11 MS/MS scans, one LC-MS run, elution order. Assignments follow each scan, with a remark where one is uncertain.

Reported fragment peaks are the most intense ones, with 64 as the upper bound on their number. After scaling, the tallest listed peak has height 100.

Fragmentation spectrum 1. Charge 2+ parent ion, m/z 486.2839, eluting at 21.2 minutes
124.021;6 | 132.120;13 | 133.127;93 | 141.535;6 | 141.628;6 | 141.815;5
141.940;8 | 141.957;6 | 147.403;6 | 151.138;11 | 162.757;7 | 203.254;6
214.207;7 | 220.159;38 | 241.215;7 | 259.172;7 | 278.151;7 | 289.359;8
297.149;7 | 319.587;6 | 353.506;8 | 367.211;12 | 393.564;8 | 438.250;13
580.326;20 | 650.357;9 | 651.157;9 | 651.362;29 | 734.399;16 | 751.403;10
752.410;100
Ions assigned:
151.138 y1+ +K[Label:2H(4)]
367.211 y3+ +SE
438.250 y4+ +A
580.326 y6+ +AA
651.362 y7+ +A
752.410 y8+ +T
220.159 b2+ +SK[Label:2H(4)]
133.127 y1-H2O+
734.399 y8-H2O+
Best candidate: SK[Label:2H(4)]TAAAASEK[Label:2H(4)], almost certain

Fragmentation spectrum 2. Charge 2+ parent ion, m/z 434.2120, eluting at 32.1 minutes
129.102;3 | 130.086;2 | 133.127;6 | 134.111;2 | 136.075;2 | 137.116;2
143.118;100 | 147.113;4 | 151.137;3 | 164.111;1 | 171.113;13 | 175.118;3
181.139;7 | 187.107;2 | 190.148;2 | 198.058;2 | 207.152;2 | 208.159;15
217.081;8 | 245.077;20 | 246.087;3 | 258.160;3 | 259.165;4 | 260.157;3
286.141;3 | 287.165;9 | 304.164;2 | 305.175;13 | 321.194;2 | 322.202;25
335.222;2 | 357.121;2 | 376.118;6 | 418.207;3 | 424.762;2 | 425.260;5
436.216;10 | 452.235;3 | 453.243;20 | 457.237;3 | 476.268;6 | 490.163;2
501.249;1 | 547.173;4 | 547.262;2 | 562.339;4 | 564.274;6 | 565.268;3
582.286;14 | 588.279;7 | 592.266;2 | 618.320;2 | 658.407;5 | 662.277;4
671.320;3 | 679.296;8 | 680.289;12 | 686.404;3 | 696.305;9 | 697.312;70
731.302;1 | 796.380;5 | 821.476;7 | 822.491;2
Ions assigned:
151.137 y1+ +K[Label:2H(4)]
208.159 y2+ +G
322.202 y3+ +N
453.243 y4+ +M
582.286 y5+ +E
697.312 y6+ +D
796.380 y7+ +V
171.113 b2+ +AV
286.141 b3+ +D
133.127 y1-H2O+
134.111 y1-NH3+
190.148 y2-H2O+
305.175 y3-NH3+
436.216 y4-NH3+
564.274 y5-H2O+
679.296 y6-H2O+
680.289 y6-NH3+
143.118 a2+
217.081 internal-DE-CO
245.077 internal-DE
376.118 internal-DEM
490.163 internal-DEMN
Best candidate: AVDEMNGK[Label:2H(4)], almost certain

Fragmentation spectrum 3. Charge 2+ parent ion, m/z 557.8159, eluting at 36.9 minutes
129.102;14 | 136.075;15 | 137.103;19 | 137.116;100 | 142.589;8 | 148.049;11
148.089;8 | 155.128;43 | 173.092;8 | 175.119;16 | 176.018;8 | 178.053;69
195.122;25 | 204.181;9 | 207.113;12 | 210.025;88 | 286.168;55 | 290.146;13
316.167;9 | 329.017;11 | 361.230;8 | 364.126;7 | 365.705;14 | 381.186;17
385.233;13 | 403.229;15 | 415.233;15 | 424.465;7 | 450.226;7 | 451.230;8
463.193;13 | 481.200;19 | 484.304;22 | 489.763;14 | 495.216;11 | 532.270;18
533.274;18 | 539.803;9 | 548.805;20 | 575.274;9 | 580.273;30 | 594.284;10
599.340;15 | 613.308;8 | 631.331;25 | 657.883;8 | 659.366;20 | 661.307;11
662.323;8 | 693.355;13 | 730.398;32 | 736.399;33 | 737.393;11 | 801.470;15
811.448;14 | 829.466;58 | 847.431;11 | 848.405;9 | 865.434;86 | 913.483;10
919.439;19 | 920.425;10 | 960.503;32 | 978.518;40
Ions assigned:
155.128 y1+ +K[Label:13C(6)15N(2)]
286.168 y2+ +M
385.233 y3+ +V
484.304 y4+ +V
599.340 y5+ +D
736.399 y6+ +H
865.434 y7+ +E
978.518 y8+ +I
489.763 y8++
631.331 b5+
316.167 b5++
730.398 b6+ +V
365.705 b6++
829.466 b7+ +V
415.233 b7++
960.503 b8+ +M
137.116 y1-H2O+
847.431 y7-H2O+
848.405 y7-NH3+
361.230 b3-H2O+
811.448 b7-H2O+
801.470 a7+
548.805 prec-H2O++
451.230 internal-HDVV
Best candidate: K[Label:13C(6)15N(2)]IEHDVVMK[Label:13C(6)15N(2)], almost certain

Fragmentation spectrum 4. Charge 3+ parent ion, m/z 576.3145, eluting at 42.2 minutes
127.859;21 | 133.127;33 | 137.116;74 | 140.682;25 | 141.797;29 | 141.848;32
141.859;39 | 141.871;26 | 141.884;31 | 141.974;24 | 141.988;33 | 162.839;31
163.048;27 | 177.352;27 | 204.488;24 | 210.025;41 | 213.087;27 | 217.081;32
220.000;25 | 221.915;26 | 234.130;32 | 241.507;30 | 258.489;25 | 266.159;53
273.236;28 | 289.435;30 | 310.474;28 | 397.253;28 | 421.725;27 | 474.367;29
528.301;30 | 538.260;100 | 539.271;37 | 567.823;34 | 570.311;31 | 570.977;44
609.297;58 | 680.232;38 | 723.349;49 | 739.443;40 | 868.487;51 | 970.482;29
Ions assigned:
397.253 y3+ +LEK[Label:13C(6)15N(2)]
739.443 y6+ +TQL
868.487 y7+ +E
538.260 b4+
609.297 b5+ +A
137.116 y1-H2O+
266.159 y2-H2O+
970.482 b8-H2O+
570.311 prec-H2O+++
Best candidate: R[Label:13C(6)15N(4)]QQDANK[Label:13C(6)15N(2)]ETQLLEK[Label:13C(6)15N(2)], highly likely

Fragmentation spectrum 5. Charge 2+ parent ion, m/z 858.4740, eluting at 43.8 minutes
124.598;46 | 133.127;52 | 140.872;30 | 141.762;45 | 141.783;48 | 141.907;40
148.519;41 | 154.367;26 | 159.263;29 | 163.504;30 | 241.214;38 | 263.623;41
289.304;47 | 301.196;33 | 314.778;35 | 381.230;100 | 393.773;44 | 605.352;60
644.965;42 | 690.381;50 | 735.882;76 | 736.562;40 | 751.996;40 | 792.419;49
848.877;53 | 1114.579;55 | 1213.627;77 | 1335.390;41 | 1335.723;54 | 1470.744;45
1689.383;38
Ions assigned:
381.230 y3+ +TEK[Label:2H(4)]
1114.579 y9+
1213.627 y10+ +V
1470.744 y12+ +EQ
735.882 y12++
792.419 y13++ +I
1335.723 b11+
133.127 y1-H2O+
605.352 y5-H2O+
Best candidate: K[Label:2H(4)]IEQVDK[Label:2H(4)]EDEITEK[Label:2H(4)], more likely than not

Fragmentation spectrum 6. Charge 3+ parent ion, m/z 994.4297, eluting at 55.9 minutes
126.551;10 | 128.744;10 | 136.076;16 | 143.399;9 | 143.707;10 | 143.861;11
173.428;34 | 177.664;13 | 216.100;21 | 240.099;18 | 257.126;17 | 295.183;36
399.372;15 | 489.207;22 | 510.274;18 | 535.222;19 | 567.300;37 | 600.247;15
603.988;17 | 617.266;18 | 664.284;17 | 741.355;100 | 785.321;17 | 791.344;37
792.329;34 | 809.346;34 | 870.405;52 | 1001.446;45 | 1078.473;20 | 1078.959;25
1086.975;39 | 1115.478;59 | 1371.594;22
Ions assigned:
295.183 y3+ +GGR[Label:13C(6)]
510.274 y5+ +SQ
567.300 y6+ +G
741.355 y8+ +SS
870.405 y9+ +E
1001.446 y10+ +M
1115.478 y11+ +N
1371.594 y13+ +QQ
1086.975 y20++
216.100 b2+ +QS
809.346 b7+
1078.473 y20-NH3++
535.222 b5-H2O+
791.344 b7-H2O+
792.329 b7-NH3+
257.126 internal-QQ
617.266 internal-PYNNQ
136.076 Y immonium
Best candidate: QSSYSQQPYNNQGQQQNMESSGSQGGR[Label:13C(6)], highly likely

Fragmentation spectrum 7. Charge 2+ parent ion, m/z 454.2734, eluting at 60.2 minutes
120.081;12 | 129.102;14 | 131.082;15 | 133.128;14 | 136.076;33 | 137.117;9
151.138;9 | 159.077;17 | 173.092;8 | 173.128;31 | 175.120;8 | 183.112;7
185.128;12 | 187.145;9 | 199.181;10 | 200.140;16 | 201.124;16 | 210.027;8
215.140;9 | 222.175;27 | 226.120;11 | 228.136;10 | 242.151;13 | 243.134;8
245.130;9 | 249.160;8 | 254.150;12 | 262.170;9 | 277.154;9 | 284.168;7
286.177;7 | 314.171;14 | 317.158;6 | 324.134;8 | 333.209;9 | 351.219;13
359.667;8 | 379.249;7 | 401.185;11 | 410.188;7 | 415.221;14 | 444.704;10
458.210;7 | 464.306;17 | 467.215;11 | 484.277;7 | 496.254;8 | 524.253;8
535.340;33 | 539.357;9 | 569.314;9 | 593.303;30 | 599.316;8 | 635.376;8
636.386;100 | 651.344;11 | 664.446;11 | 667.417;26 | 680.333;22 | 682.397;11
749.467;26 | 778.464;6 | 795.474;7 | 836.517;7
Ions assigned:
151.138 y1+ +K[Label:2H(4)]
222.175 y2+ +A
351.219 y3+ +E
464.306 y4+ +L
535.340 y5+ +A
636.386 y6+ +T
749.467 y7+ +I
836.517 y8+ +S
159.077 b2+ +AS
133.128 y1-H2O+
333.209 y3-H2O+
254.150 b3-H2O+
131.082 a2+
286.177 internal-ITA
314.171 internal-ALE
415.221 internal-TALE
Best candidate: ASITALEAK[Label:2H(4)], almost certain

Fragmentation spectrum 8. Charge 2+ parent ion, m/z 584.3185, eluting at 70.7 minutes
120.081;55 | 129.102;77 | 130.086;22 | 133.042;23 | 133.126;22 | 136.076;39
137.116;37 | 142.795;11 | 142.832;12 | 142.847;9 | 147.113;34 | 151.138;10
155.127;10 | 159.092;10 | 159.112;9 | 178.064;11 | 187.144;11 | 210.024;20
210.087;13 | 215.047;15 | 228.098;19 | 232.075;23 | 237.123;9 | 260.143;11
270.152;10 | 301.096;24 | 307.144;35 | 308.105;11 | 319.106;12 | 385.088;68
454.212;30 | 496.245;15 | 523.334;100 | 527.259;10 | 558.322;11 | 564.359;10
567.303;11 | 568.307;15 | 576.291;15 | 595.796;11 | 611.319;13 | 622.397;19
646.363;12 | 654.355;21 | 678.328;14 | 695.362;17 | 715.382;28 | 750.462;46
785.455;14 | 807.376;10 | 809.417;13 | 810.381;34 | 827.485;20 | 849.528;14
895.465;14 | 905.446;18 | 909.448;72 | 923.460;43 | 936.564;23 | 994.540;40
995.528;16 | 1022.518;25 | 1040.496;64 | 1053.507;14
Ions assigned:
155.127 y1+ +K[Label:13C(6)15N(2)]
523.334 y5+
622.397 y6+ +V
750.462 y8+ +GA
849.528 y9+ +V
936.564 y10+ +S
232.075 b2+ +AC[Carbamidomethyl]
319.106 b3+ +S
137.116 y1-H2O+
301.096 b3-H2O+
133.042 C(cam) immonium
Best candidate: AC[Carbamidomethyl]SVGAVPGITK[Label:13C(6)15N(2)], almost certain

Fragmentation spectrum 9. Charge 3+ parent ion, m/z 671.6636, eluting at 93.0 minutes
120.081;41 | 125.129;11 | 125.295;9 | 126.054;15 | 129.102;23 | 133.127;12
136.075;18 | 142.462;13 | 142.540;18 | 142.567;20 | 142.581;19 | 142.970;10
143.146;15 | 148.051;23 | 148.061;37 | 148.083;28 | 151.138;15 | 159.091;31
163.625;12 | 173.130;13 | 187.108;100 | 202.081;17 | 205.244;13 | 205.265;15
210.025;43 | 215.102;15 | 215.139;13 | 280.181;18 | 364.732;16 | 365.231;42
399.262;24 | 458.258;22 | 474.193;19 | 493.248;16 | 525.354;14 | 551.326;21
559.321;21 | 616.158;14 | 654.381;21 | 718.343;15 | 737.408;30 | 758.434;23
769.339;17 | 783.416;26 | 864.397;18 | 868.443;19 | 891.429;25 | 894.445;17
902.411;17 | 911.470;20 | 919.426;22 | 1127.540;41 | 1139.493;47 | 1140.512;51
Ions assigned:
151.138 y1+ +K[Label:2H(4)]
551.326 y5+
737.408 y6+ +W
868.443 y7+ +M
493.248 b4+
718.343 b7+ +PGA
919.426 b9+ +NS
133.127 y1-H2O+
902.411 b9-NH3+
202.081 a2+
891.429 a9+
159.091 W immonium
Best candidate: DNTR[Label:13C(6)]PGANSPEMWSEAIK[Label:2H(4)], highly likely

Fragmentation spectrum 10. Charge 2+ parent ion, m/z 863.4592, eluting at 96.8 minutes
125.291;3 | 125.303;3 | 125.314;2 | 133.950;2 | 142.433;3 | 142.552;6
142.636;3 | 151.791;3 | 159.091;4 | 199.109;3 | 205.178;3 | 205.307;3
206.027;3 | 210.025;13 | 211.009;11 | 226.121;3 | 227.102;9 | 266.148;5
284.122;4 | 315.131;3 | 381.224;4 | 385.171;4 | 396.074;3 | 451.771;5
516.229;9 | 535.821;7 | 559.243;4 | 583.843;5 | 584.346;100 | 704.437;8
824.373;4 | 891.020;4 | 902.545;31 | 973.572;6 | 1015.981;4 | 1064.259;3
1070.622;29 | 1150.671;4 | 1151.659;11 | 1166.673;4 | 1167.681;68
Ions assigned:
381.224 y3+ +AER[Label:13C(6)]
704.437 y6+ +PLL
902.545 y8+ +PT
451.771 y8++
973.572 y9+ +A
1070.622 y10+ +P
535.821 y10++
1167.681 y11+ +P
584.346 y11++
559.243 b6+
824.373 b9+ +PPA
1150.671 y11-NH3+
315.131 b4-H2O+
199.109 internal-PT
227.102 internal-PE
266.148 internal-PPA
284.122 internal-GPE
385.171 internal-TGPE
Best candidate: SSTGPEPPAPTPLLAER[Label:13C(6)], highly likely

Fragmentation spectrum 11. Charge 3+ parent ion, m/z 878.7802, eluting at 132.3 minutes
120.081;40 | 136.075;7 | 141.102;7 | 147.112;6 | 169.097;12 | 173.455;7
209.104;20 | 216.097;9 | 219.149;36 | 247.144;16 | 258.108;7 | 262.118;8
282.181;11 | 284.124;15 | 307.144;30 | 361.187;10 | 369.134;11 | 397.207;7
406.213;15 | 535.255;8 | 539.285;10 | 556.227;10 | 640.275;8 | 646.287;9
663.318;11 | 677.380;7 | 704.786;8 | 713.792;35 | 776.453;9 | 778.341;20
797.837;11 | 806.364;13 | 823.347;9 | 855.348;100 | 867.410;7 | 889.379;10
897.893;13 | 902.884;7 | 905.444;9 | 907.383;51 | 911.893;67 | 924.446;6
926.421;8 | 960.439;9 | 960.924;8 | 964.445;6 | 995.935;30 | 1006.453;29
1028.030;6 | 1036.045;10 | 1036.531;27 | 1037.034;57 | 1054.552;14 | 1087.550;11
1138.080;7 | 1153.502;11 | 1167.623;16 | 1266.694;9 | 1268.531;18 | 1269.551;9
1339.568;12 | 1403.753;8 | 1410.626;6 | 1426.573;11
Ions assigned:
677.380 y6+
776.453 y7+ +V
1054.552 y9+ +YD
1167.623 y10+ +I
1266.694 y11+ +V
1403.753 y12+ +H
1036.531 y18++
247.144 b2+ +VF
361.187 b3+ +N
1028.030 y18-NH3++
219.149 a2+
120.081 F immonium
136.075 Y immonium
1037.034 y18++ isotope
Best candidate: VFNTTPDDLDLHVIYDVSHNIAK[Label:13C(6)15N(2)], highly likely

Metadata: The sample was taken from Homo sapiens. The study captures proteins bound to CGG repeat RNA inside cells to find regulators of repeat-associated non-AUG (RAN) translation in FXTAS. HEK293T cells were SILAC-labelled, with light cells expressing a PP7-tagged AUG-nLuc control RNA, medium cells a CGG100 repeat RNA and heavy cells a GGGGCC70 repeat RNA. Tagged RNAs were pulled down via FLAG-tagged PP7 coat protein under basal conditions or after thapsigargin-induced stress, in two independent experiments. Triplex SILAC HEK293T, PP7-tagged RNA baits captured with PCP-3xFLAG on M2 FLAG beads; on-bead DTT reduction and trypsin digestion; 50 cm PepMap C18 nano-LC, 180 min gradient; Orbitrap Fusion. Conditions of this sample: strain: HEK293T; material: cells; extract: FLAG pull-down of PP7-tagged RNA. The peptides come from proteins digested with trypsin. Fragment spectra were generated by HCD and measured on Orbitrap Fusion.